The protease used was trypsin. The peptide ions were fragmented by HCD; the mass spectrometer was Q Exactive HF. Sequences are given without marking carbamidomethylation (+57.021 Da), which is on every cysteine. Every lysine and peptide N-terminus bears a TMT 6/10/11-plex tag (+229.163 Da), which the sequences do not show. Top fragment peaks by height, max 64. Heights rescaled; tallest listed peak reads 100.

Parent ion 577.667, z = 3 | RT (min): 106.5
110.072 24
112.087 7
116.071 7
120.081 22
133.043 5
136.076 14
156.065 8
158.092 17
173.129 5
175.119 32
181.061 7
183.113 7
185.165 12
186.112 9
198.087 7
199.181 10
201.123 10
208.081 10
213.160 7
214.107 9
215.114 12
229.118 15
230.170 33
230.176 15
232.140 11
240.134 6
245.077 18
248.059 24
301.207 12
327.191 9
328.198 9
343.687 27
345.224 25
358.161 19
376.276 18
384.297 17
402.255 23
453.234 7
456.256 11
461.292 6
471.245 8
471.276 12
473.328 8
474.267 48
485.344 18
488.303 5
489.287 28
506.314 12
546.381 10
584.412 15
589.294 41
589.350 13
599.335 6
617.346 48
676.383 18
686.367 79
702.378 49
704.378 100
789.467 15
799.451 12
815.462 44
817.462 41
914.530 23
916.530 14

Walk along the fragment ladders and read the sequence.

The precursor ion at m/z 577.667 carries charge 3+, so its neutral mass is 1729.979 Da.

The y series is read from the C-terminus and starts from water plus a proton (19.018):
y1 175.119: +156.101 = R
y2 232.140: +57.021 = G
y3 345.224: +113.084 = L/I
y4 474.267: +129.043 = E
y5 589.294: +115.027 = D
y6 702.378: +113.084 = L/I
y7 815.462: +113.084 = L/I
y8 914.530: +99.068 = V
Final y -> MH+: 816.46 = an unread stretch

b-ion series, N-terminus onward, starting at 1.007 (a proton):
b1 301.207: +300.200 = A with the terminal +229.16
b2 402.255: +101.048 = T
b3 489.287: +87.032 = S
b4 617.346: +128.059 = Q
b5 704.378: +87.032 = S
b6 817.462: +113.084 = L/I
b7 916.530: +99.068 = V

The matched peptide reads ATSQSLVILDELGR and has a calculated mass of 1729.978 Da. The steps do not tell L from I, so the letters chosen there are not shown by the ladders.

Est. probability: 99%
Fragment matches: y1 (175.119); y2 (232.140); y3 (345.224); y4 (474.267); y5 (589.294); y6 (702.378); y7 (815.462); y8 (914.530); b1 (301.207); b2 (402.255); b3 (489.287); b4 (617.346); b5 (704.378); b6 (817.462); b7 (916.530); y1-NH3 (158.092); y2-NH3 (215.114); y3-NH3 (328.198); y4-H2O (456.256); b3-H2O (471.276); b4-H2O (599.335); b5-H2O (686.367); b6-H2O (799.451); a3 (461.292); a4 (589.350); a5 (676.383); a6 (789.467); internal SL-CO (173.129); internal SL-H2O (183.113); internal LV-CO (185.165); internal SL (201.123); internal LV (213.160); internal LD (229.118); internal DE (245.077); internal LDE (358.161); internal ILDE (471.245); R-NH3 immonium (112.087); whole tag (230.170)